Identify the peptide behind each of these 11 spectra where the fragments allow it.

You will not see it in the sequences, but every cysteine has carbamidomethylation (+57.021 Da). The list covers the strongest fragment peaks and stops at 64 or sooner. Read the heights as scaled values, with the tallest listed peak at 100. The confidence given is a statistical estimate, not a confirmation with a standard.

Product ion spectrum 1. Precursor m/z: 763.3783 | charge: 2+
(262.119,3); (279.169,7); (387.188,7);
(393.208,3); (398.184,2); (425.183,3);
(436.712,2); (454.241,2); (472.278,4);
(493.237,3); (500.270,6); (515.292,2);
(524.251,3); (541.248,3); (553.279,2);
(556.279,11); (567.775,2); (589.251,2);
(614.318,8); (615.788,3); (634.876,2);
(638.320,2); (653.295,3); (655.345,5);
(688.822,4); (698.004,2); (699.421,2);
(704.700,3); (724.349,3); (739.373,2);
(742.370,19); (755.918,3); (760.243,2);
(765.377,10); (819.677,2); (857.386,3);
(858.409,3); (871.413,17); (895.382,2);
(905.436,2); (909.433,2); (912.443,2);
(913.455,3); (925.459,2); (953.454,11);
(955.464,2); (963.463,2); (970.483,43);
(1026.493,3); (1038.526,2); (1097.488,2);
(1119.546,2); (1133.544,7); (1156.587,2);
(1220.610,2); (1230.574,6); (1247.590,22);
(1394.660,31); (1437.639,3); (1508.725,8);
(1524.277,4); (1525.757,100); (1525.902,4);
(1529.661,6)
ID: AK(lac)DINQEVYNFL
Chance of being right: 0.90
Modified residues: lactylation on K2; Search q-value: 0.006; Precursor neutral mass: 1524.742 Da; Stretches of unproven order: A1-D3
Labelled peaks:
int(NF) 262.119
y2 279.169
b3 387.188
y3 393.208
int(YNF) 425.183
a4 472.278
b4 500.270
int(VYNF) 524.251
y4 556.279
b5 614.318
b10-NH3 2+ 615.788
y5-NH3 638.320
y5 655.345
b11-H2O 2+ 688.822
b6 742.370
b7 871.413
y7 912.443
b8-NH3 953.454
b8 970.483
y8 1026.493
b9 1133.544
b10-NH3 1230.574
b10 1247.590
b11 1394.660
p 1525.757

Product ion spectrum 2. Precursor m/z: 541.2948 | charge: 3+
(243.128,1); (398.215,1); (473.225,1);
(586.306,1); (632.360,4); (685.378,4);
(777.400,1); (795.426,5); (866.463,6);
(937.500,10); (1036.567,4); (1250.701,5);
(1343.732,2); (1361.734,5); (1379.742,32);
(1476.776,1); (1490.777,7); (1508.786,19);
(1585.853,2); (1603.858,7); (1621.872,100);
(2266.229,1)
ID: LEEK(hib)VAAYDKLEK
Chance of being right: 0.90
Modified residues: hydroxyisobutyrylation on K4; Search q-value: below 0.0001; Precursor neutral mass: 1620.863 Da; Stretches of unproven order: D9-K13
Labelled peaks:
y6 2+ 398.215
int(EEK(hib)) 473.225
b4 586.306
y5 632.360
b5 685.378
y6 795.426
y7 866.463
y8 937.500
y9 1036.567
y10 1250.701
y11-H2O 1361.734
y11 1379.742
y12-H2O 1490.777
y12 1508.786
p 1621.872

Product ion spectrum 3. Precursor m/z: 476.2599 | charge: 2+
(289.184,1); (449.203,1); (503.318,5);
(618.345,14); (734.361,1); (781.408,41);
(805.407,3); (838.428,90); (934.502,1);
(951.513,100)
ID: IGYDK(hib)AAK
Chance of being right: 0.90
Modified residues: hydroxyisobutyrylation on K5; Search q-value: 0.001; Precursor neutral mass: 950.505 Da; Stretches of unproven order: none
Labelled peaks:
y3 289.184
b4 449.203
y4 503.318
y5 618.345
y6 781.408
b7 805.407
y7 838.428
p 951.513

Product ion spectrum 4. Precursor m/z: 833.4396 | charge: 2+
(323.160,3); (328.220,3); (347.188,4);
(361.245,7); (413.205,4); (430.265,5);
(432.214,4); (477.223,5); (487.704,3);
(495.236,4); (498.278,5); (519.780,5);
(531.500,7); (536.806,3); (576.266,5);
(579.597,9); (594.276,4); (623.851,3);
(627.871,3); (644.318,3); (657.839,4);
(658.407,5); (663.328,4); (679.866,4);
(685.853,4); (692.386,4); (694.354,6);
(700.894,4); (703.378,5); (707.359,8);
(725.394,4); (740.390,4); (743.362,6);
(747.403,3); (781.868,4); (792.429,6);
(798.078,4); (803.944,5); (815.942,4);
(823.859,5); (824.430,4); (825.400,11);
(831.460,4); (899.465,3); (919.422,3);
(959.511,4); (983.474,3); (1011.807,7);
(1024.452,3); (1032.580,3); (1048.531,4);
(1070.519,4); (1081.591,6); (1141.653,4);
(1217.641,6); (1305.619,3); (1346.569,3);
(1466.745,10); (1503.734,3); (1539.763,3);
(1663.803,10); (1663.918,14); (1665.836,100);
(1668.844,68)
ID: SLTEYLQNVEQKK(hib)
Chance of being right: 0.25
Runners-up: SLTEYLQNVEQK(hib)K (confidence 0.15)
These differ only in where the modification sits.
Precursor neutral mass: 1664.865 Da
Labelled peaks for the first candidate:
y2 361.245
b4-H2O 413.205
y8 2+ 536.806
b5-H2O 576.266
b5 594.276
b6 707.359
p-H2O 2+ 824.430
y6 831.460
y7 959.511
b9 1048.531
y9-H2O 1217.641
b11 1305.619

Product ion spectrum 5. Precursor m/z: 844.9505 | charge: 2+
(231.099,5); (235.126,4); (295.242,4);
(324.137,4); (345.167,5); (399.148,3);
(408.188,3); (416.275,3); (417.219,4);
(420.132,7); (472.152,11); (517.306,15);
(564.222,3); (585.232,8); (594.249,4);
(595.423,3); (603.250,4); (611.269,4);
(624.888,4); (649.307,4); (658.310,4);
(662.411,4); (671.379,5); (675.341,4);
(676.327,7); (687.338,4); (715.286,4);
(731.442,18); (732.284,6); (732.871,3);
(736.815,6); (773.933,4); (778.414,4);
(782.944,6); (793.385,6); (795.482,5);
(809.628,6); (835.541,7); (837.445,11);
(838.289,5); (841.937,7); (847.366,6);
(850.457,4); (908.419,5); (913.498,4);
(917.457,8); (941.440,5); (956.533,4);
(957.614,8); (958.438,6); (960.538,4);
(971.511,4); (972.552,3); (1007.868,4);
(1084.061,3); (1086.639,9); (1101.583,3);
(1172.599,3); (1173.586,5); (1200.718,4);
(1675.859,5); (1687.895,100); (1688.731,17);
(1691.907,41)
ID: EECALEIIK(hib)GTALR
Chance of being right: 0.40
Precursor neutral mass: 1687.886 Da
Labelled peaks:
a2 231.099
b4-H2O 472.152
y5 517.306
b5-H2O 585.232
b5 603.250
y6 731.442
b6 732.284
y8 957.614
b8 958.438
y9 1086.639
b9 1172.599

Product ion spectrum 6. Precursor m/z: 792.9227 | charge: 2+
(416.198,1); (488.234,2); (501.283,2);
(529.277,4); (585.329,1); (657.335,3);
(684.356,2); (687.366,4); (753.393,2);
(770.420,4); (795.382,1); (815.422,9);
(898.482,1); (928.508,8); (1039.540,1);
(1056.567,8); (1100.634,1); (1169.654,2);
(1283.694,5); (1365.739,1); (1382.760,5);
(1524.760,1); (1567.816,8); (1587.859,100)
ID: AMVNLQIQK(hib)DNPK
Chance of being right: 0.85
Modified residues: hydroxyisobutyrylation on K9; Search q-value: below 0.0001; Precursor neutral mass: 1583.831 Da; Stretches of unproven order: A1-M2, K9-K13
Labelled peaks:
b4 416.198
a5 501.283
b5 529.277
y9 2+ 585.329
b6 657.335
y5 687.366
b7-NH3 753.393
b7 770.420
y6 815.422
b8 898.482
y7 928.508
y8-NH3 1039.540
y8 1056.567
y9 1169.654
y10 1283.694
y11-NH3 1365.739
y11 1382.760

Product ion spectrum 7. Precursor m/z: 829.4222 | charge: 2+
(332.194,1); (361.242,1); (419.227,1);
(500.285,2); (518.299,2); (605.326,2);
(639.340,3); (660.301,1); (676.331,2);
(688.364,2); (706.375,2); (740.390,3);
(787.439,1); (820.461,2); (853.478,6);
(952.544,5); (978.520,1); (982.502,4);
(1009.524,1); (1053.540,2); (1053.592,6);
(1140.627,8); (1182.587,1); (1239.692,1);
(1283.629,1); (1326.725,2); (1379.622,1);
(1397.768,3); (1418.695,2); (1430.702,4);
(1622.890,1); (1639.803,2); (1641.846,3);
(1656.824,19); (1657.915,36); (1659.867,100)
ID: NLFTEAGCSVKAFK(hib)
Chance of being right: 0.20
Runners-up: NLFTEAGCSVK(hib)AFK (confidence 0.20)
These differ only in where the modification sits.
Precursor neutral mass: 1656.830 Da
Labelled peaks for the first candidate:
b6 676.331
y8 982.502
y9 1053.540
y10 1182.587
y11 1283.629
y12 1430.702

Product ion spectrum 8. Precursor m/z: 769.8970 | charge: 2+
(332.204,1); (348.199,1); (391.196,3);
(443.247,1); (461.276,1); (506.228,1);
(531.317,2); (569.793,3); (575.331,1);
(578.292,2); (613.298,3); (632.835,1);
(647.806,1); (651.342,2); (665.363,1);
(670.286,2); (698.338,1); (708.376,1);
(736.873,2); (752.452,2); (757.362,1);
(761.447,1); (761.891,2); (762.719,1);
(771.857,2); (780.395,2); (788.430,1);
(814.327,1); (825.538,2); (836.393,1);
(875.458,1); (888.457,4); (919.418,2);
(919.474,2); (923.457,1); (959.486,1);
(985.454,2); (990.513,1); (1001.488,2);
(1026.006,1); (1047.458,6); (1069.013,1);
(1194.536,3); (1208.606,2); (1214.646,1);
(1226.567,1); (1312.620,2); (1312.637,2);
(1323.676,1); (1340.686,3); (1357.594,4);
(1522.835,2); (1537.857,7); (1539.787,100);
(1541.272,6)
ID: LLSACK(hib)ELFSER
Chance of being right: 0.40
Precursor neutral mass: 1537.779 Da
Labelled peaks:
y3 391.196
y9 2+ 613.298
y10-H2O 2+ 647.806
y5 651.342
y6 780.395
b7 888.457
y10 1312.620

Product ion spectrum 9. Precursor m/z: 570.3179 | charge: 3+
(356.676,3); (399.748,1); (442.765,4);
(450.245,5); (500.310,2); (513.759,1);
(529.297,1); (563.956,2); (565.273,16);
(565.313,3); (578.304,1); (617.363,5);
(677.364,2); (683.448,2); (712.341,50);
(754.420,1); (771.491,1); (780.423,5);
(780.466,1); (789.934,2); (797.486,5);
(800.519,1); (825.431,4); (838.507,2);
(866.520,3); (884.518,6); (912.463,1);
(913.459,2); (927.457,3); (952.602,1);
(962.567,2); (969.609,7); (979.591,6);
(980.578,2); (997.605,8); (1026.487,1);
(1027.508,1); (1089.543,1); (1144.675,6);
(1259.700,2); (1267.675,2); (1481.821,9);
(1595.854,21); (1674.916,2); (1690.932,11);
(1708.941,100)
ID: INKLK(hib)NSLFDFQR
Chance of being right: 0.70
Runners-up: INK(hib)LKNSLFDFQR (confidence 0.20)
These differ only in where the modification sits.
Precursor neutral mass: 1707.932 Da
Labelled peaks for the first candidate:
y5 2+ 356.676
b7 2+ 442.765
y3 450.245
y8 2+ 513.759
int(LK(hib)NS) 529.297
y4 565.273
y10 2+ 677.364
b5 683.448
y5 712.341
b6-NH3 780.466
b6 797.486
y6 825.431
b7-H2O 866.520
b7 884.518
y7 912.463
a8 969.609
b8-H2O 979.591
b8-NH3 980.578
b8 997.605
y8 1026.487
b9 1144.675
b10 1259.700
y11 1481.821
y12 1595.854
p 1708.941

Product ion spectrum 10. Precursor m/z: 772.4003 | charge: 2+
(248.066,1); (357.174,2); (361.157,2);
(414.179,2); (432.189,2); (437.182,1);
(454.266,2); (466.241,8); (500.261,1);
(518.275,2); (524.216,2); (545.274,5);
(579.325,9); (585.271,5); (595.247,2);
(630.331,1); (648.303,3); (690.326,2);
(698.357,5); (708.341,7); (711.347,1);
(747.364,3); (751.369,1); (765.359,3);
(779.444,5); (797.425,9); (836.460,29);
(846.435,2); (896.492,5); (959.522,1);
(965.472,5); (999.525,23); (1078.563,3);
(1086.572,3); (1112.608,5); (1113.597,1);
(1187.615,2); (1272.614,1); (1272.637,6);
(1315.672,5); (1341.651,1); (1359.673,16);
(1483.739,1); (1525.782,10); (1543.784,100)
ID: ALSCLYGK(lac)IYQR
Chance of being right: 0.90
Modified residues: lactylation on K8; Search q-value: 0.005; Precursor neutral mass: 1542.786 Da; Stretches of unproven order: A1-L2, Y10-R12
Labelled peaks:
b4-H2O 414.179
b4 432.189
int(CLY) 437.182
y3 466.241
y7 2+ 500.261
int(SCLY) 524.216
b5 545.274
y4 579.325
b6-H2O 690.326
b6 708.341
b7 765.359
y5 779.444
y6 836.460
b8 965.472
y7 999.525
b9 1078.563
y8 1112.608
y9 1272.637
y10-H2O 1341.651
y10 1359.673
p 1543.784

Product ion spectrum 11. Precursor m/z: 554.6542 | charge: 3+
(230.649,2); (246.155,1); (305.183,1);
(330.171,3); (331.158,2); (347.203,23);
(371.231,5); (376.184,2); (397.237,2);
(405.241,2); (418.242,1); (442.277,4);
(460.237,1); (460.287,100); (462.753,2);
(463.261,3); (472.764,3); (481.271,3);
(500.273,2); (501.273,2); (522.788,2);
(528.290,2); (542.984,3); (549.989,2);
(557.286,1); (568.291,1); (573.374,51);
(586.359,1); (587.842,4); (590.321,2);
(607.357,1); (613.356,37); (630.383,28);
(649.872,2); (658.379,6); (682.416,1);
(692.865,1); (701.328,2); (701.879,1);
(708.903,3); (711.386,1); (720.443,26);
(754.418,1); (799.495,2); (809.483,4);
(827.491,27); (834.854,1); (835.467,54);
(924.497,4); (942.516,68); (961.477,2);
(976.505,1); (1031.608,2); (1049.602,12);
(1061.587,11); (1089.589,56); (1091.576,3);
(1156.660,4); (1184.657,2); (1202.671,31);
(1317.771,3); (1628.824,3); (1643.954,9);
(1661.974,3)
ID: KIEEIK(hib)DFLLTAR
Chance of being right: 0.90
Modified residues: hydroxyisobutyrylation on K6; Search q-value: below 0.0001; Precursor neutral mass: 1660.941 Da; Stretches of unproven order: K1-E3, A12-R13
Labelled peaks:
y4 2+ 230.649
y2 246.155
y3 347.203
b3 371.231
b6-H2O 2+ 405.241
y7 2+ 418.242
y4-H2O 442.277
y4 460.287
b7-H2O 2+ 462.753
b4 500.273
y5 573.374
int(IK(hib)DF) 590.321
b5 613.356
b10-NH3 2+ 649.872
b10 2+ 658.379
y11-H2O 2+ 701.879
b11 2+ 708.903
y6 720.443
a6 799.495
b6-H2O 809.483
b6 827.491
y7 835.467
b7-H2O 924.497
b7 942.516
y8-H2O 1031.608
y8 1049.602
a8 1061.587
b8 1089.589
b9-H2O 1184.657
b9 1202.671

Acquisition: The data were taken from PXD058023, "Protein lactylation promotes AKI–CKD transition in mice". Species sampled: Mus musculus. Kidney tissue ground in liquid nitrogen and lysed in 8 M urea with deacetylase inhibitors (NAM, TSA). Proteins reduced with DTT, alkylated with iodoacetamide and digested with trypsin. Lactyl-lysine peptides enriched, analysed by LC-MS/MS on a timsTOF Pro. Digestion: trypsin. Acquisition instrument: timsTOF Pro. Where isotope peaks gave a fragment's charge, it was converted to its singly charged m/z.